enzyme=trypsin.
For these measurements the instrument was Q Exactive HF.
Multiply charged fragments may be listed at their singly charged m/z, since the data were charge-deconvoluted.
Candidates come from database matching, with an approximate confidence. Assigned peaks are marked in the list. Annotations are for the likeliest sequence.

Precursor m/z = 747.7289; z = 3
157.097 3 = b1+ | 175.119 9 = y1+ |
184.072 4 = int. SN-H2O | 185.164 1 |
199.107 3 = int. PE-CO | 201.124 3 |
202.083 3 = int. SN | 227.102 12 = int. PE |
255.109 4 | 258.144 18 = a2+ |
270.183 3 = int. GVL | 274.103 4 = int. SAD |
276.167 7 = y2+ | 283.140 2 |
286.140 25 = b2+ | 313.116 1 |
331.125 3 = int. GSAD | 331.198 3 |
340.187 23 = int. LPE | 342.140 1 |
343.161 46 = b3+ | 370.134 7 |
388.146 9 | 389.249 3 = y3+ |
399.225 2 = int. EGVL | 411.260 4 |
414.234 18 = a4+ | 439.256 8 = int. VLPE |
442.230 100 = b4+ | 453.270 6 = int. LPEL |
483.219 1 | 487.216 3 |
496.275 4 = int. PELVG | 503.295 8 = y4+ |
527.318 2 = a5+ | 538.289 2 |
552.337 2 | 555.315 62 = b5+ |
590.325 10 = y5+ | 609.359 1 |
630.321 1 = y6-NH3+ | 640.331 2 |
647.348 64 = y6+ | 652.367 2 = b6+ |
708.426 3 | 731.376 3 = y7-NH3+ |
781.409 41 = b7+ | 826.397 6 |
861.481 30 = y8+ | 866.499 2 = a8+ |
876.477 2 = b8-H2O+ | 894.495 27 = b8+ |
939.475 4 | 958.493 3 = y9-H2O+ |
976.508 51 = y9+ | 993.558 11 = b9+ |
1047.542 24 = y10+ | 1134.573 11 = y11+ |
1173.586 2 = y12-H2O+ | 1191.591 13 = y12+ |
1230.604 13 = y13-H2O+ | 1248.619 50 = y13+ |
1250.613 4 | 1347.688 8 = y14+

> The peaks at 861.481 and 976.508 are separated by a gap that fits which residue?
With a residue mass of 115.027, aspartate (D) matches the gap of 115.027.

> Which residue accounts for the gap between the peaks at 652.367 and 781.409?
The distance between the peaks is 129.042, which fits the residue mass of glutamate (E), 129.043.

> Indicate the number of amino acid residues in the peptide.
A total of 22 residues.

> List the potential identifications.
(+57.02)-VEGVLPELVGGSADLTGSNLTR (90%)